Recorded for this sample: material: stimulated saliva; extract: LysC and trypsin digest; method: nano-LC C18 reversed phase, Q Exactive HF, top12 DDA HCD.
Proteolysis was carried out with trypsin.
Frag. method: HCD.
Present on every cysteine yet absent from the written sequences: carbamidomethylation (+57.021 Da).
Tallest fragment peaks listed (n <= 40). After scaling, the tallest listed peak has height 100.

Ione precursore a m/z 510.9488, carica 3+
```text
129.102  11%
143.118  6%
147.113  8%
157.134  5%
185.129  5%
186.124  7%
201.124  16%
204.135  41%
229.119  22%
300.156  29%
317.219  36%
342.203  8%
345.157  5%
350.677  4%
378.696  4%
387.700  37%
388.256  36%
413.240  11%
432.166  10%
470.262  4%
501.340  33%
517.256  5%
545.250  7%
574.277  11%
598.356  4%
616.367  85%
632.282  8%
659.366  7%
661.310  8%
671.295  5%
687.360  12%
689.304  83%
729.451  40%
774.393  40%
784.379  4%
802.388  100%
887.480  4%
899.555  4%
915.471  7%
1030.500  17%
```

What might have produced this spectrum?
{"DCRLSGLLDLALGK": "99%"}

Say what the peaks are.
| m/z | ion |
|---|---|
| 147.11 | y1+ |
| 204.14 | y2+ |
| 317.22 | y3+ |
| 388.26 | y4+ |
| 501.34 | y5+ |
| 616.37 | y6+ |
| 729.45 | y7+ |
| 899.56 | y9+ |
| 432.17 | b3+ |
| 545.25 | b4+ |
| 632.28 | b5+ |
| 689.30 | b6+ |
| 345.16 | b6++ |
| 802.39 | b7+ |
| 915.47 | b8+ |
| 1030.50 | b9+ |
| 129.10 | y1-H2O+ |
| 186.12 | y2-H2O+ |
| 598.36 | y6-H2O+ |
| 671.30 | b6-H2O+ |
| 784.38 | b7-H2O+ |
| 517.26 | a4+ |
| 661.31 | a6+ |
| 774.39 | a7+ |
| 887.48 | a8+ |
| 157.13 | internal LA-CO |
| 185.13 | internal LA |
| 201.12 | internal LS |
| 229.12 | internal LD |
| 300.16 | internal DLA |
| 342.20 | internal LLD |
| 413.24 | internal LDLA |

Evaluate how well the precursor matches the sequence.
Calculated m/z: 510.9485; error: +0.7 ppm.

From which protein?
Alpha-amylase 1A (AMY1A, P0DUB6), residues 174 to 187 (shared; other genes: 2).